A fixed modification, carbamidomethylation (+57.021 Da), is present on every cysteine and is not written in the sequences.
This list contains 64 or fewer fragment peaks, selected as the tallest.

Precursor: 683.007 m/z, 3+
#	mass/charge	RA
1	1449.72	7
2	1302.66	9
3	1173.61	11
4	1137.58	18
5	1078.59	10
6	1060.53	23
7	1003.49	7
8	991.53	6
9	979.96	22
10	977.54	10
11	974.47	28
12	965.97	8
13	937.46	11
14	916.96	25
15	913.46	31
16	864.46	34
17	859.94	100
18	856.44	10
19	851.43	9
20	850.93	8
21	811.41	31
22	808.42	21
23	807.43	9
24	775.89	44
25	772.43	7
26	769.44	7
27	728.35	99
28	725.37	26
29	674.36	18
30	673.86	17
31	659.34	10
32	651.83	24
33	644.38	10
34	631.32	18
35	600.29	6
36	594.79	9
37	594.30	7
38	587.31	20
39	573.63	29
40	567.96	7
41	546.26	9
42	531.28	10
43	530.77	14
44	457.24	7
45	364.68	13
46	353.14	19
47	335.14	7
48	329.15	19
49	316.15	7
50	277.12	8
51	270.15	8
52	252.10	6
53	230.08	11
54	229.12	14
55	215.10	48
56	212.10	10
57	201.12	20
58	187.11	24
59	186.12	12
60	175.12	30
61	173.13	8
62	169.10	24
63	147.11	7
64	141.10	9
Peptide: VDNPATFELFGKPGHFDR
Probability correct: 99%
PTMs: none
Molecular formula: C94H135N25O27
Matched intensity: 69%
What each peak is:
- y1+, 175.12
- y5++, 316.15
- y6+, 728.35
- y6++, 364.68
- y7+, 856.44
- y8+, 913.46
- y8++, 457.24
- y9+, 1060.53
- y9++, 530.77
- y10+, 1173.61
- y10++, 587.31
- y11+, 1302.66
- y11++, 651.83
- y12+, 1449.72
- y12++, 725.37
- y13++, 775.89
- y14++, 811.41
- y15++, 859.94
- y15+++, 573.63
- y16++, 916.96
- y17++, 974.47
- b2+, 215.10
- b3+, 329.15
- y15-H2O++, 850.93
- y15-NH3++, 851.43
- a2+, 187.11
- internal PA-CO, 141.10
- internal PA, 169.10
- internal GK, 186.12
- internal NP, 212.10
- internal DN, 230.08
- internal PAT, 270.15
- internal FE, 277.12
- internal PATFE, 546.26
- internal PATFEL, 659.34

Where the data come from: Sample details: organism: Synechococcus; treatment: cyanophage infection. Enzyme: trypsin. Instrument = Q Exactive; fragmentation = HCD.